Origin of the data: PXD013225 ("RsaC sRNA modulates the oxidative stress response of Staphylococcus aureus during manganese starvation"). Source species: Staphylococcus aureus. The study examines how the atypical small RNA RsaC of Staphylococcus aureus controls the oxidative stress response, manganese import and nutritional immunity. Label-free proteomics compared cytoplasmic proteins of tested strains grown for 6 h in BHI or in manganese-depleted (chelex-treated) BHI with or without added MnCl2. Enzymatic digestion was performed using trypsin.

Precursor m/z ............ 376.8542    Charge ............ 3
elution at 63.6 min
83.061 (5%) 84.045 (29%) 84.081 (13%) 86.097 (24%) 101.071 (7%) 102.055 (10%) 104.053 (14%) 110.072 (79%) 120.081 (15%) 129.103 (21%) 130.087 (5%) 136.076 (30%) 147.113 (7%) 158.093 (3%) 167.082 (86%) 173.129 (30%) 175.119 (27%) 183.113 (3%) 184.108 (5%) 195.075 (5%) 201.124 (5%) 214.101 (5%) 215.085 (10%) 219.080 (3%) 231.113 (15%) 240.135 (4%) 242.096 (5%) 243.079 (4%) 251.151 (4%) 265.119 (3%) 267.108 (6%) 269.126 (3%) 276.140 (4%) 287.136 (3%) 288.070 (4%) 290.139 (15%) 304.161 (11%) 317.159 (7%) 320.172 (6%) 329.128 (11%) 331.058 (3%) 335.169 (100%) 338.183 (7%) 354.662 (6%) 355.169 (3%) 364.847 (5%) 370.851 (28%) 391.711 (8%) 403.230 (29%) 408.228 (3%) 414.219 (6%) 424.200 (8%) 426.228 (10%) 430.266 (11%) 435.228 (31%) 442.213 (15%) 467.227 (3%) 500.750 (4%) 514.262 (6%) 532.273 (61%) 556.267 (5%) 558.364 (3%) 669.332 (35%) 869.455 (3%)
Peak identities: {"y1 +R": 175.119, "y2 +E": 304.161, "y3 +V": 403.230, "y4 +E": 532.273, "y5 +H": 669.332, "y5²⁺": 335.169, "y6²⁺ +I": 391.711, "y7 +S": 869.455, "y7²⁺": 435.228, "y8²⁺ +M": 500.750, "y1-NH3": 158.093, "y2-NH3": 287.136, "y4-H2O": 514.262, "y7-H2O²⁺": 426.228, "b2-H2O": 242.096, "b2-NH3": 243.079, "b3-H2O": 329.128, "b4-H2O": 442.213, "b5-H2O²⁺": 290.139, "b6-H2O²⁺": 354.662, "a1": 101.071, "parent-H2O³⁺": 370.851, "int SI-CO": 173.129, "int SI-H2O": 183.113, "int SI": 201.124, "int MS": 219.080, "int IH": 251.151, "int HE": 267.108, "int SIH-H2O": 320.172, "int SIH": 338.183, "int SIHE": 467.227, "immonium E-H2O": 84.045, "immonium L/I": 86.097, "immonium E": 102.055, "immonium M": 104.053, "immonium H": 110.072}
Top hit: QMSIHEVER
Confidence: confident
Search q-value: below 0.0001 | Neutral mass: 1127.541 Da